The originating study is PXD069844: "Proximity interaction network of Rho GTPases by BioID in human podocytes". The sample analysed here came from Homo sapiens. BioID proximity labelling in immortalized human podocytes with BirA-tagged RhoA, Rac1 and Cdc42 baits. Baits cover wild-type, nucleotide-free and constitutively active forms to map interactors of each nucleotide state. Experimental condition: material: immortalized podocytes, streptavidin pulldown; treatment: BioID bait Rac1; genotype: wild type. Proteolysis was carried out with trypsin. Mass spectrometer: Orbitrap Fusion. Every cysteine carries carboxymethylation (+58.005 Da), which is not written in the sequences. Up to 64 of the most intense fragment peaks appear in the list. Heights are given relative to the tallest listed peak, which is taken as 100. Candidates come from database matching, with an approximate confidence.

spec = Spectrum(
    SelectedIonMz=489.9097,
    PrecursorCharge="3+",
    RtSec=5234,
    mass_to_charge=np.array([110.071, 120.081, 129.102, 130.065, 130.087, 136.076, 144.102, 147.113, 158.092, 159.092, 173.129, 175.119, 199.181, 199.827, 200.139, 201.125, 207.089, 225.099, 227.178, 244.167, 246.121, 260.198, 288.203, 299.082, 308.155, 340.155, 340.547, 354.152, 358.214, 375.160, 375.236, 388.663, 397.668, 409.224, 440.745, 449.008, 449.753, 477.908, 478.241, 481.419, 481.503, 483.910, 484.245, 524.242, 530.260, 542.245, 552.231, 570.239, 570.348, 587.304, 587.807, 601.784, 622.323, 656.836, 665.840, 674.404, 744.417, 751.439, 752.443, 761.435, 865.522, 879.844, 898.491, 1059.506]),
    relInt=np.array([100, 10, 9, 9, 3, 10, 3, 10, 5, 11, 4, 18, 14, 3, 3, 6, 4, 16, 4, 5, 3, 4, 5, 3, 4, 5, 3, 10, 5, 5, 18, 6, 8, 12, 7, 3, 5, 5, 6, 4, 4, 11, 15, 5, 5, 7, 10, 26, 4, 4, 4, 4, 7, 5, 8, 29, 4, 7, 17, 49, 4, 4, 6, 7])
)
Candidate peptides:
  HSALCHSWLSLR	99%
Molecular formula: C64H98N20O18S
Calculated mass: 1466.7089 Da
Explained intensity: 70%
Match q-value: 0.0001
From protein: Nucleotidyltransferase MB21D2 (MB21D2, Q8IYB1)
Residues: 140-151
Species: Homo sapiens
Stretches of unproven order: A3-L4, W8-L9
Peaks accounted for: imm(H) = 110.071; y1-NH3 = 158.092; imm(W) = 159.092; int LS-CO = 173.129; y1 = 175.119; int LS = 201.125; b2-H2O = 207.089; b2 = 225.099; y2 = 288.203; int CH = 299.082; b6++ = 354.152; y3-NH3 = 358.214; y3 = 375.236; b7-H2O++ = 388.663; b7++ = 397.668; b4 = 409.224; y7-H2O++ = 440.745; y7++ = 449.753; precursor-H2O+++ = 483.910; precursor-NH3+++ = 484.245; y8++ = 530.260; a5 = 542.245; b5-H2O = 552.231; b5 = 570.239; y10++ = 622.323; y11-H2O++ = 656.836; y11++ = 665.840; y5 = 674.404; y6-NH3 = 744.417; y6 = 761.435; y7 = 898.491; y8 = 1059.506